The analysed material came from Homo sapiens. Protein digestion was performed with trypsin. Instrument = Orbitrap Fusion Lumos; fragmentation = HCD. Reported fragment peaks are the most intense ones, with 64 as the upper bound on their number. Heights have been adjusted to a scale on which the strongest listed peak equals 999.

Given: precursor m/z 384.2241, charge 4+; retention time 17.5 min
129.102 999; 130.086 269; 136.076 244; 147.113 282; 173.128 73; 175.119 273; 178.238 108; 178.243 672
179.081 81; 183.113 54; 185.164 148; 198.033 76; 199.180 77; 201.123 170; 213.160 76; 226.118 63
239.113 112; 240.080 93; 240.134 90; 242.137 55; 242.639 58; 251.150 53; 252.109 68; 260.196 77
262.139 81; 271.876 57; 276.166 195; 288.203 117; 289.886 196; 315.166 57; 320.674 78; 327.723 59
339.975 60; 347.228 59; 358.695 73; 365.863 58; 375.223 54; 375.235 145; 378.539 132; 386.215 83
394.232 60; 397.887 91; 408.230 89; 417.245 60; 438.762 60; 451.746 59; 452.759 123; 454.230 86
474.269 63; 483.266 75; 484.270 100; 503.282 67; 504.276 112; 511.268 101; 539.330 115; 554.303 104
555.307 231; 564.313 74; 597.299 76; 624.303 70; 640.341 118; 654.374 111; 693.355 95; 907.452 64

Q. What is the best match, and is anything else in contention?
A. LKTHTTVIHQLDK
Conf.: near certain

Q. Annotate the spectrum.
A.
y1-H2O: 129.102
y1-NH3: 130.086
y1: 147.113
y2: 262.139
y5 2+: 320.674
y3: 375.223
y10 3+: 397.887
y12 3+: 474.269
y4: 503.282
b5-NH3: 564.313
y5: 640.341

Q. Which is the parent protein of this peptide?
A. LETM1 domain-containing protein 1 (LETMD1, Q6P1Q0), residues 276 to 288.